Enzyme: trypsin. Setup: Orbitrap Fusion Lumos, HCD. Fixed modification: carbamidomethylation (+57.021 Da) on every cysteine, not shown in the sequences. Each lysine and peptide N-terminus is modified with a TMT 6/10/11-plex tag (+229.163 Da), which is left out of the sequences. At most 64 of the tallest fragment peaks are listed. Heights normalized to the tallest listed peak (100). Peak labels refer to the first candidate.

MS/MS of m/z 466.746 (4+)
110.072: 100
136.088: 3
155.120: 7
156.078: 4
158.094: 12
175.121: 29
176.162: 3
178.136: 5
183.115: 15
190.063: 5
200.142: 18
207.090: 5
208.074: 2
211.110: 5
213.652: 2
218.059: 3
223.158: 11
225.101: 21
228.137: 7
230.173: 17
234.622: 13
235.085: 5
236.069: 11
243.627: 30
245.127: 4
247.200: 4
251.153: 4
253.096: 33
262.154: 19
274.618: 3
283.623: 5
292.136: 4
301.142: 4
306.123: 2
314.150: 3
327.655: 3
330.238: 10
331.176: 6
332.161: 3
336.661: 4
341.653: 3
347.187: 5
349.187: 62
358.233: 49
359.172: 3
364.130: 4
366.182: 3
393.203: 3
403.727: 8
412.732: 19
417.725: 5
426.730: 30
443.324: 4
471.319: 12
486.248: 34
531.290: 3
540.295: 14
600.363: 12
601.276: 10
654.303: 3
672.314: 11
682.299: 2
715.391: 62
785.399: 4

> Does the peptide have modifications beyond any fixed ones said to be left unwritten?
None.

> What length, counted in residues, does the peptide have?
14 residues long.

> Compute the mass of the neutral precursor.
Taking the proton mass 1.00728 off the m/z and then multiplying by 4 gives 1862.955 Da.

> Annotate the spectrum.
- imm. H, 110.072
- y1-NH3, 158.094
- y1, 175.121
- int IN-CO, 200.142
- int HS-H2O, 207.090
- int HI-CO, 223.158
- int HS, 225.101
- int IN, 228.137
- cleaved tag, 230.173
- y4-H2O++, 234.622
- y4++, 243.627
- y2-NH3, 245.127
- int HI, 251.153
- int DH, 253.096
- y2, 262.154
- y5-H2O++, 292.136
- y5++, 301.142
- y6-H2O++, 327.655
- a1, 330.238
- y3-H2O, 331.176
- y3-NH3, 332.161
- y6++, 336.661
- y3, 349.187
- b1, 358.233
- int DHI, 366.182
- y7++, 393.203
- b5-H2O++, 417.725
- b5++, 426.730
- a2, 443.324
- b2, 471.319
- y4, 486.248
- b7-H2O++, 531.290
- b7++, 540.295
- b3, 600.363
- y5, 601.276
- y6-H2O, 654.303
- y6, 672.314
- b4, 715.391
- y7, 785.399

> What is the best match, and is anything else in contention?
QIEDHINLADHSSR
Confidence: 0.99